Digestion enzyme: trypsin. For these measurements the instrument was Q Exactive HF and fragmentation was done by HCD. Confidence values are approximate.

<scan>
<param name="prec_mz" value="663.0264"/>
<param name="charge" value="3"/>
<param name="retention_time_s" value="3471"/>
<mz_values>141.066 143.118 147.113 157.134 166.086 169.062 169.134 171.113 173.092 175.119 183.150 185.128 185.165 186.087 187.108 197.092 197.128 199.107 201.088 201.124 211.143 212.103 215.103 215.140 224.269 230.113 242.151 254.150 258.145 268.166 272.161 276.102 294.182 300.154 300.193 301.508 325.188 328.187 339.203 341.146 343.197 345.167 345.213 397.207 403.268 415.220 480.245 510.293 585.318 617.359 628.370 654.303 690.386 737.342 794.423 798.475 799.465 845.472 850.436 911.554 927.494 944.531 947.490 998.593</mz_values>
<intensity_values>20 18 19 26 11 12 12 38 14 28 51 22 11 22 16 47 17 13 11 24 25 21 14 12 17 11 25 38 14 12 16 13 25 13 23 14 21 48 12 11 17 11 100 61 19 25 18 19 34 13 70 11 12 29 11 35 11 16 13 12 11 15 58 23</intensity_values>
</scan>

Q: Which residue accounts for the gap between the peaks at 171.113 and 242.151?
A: For a gap of 71.038, the match is alanine (A), with residue mass 71.037.

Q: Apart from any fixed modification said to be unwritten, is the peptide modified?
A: Yes (oxidation on M8).

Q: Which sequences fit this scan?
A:
  LGATPIVM(+15.99)QLPIGAEADFK (0.99)

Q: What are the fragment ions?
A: 947.490 = y9 | 171.113 = b2 | 737.342 = y7 | 294.182 = y2 | 242.151 = b3 | 212.103 = int(GAT-H2O) | 325.188 = b4-H2O | 147.113 = y1 | 480.245 = y4 | 143.118 = a2 | 343.197 = b4 | 850.436 = y8 | 268.166 = int(PIG) | 339.203 = int(QLP) | 230.113 = int(GAT) | 927.494 = b9

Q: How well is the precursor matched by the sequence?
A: +3.9 ppm, based on a calculated m/z of 663.0238.

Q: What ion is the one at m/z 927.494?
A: m/z 927.494 is due to b9, that is, the first 9 residues (LGATPIVMQ), charge 1+.

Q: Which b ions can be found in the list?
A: b2, b3, b4 and b9.